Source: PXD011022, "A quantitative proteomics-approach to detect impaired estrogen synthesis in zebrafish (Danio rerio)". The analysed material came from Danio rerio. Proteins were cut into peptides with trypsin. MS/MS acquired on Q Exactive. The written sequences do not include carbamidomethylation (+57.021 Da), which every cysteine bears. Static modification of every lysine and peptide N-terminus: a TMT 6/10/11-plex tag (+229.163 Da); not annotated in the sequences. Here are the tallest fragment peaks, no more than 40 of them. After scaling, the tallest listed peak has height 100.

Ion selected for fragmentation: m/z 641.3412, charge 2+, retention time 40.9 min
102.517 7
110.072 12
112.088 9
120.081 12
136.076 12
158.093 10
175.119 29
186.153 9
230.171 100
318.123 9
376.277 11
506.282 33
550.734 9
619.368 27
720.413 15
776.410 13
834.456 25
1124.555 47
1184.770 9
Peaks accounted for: 112.088 (imm. R-NH3); 120.081 (imm. F); 158.093 (y1-NH3); 175.119 (y1); 230.171 (tag ion); 318.123 (y2-NH3); 506.282 (b2); 619.368 (b3); 720.413 (b4); 776.410 (y6); 834.456 (b5)
Suggested sequence: FELTNICR (very high)
Mods: only the fixed ones
Molecular formula: C53[13C]4H93N14[15N]O16S
Theoretical neutral mass: 1280.6750 Da
Share of listed intensity explained: 71%
Bonds covered: 5 of 7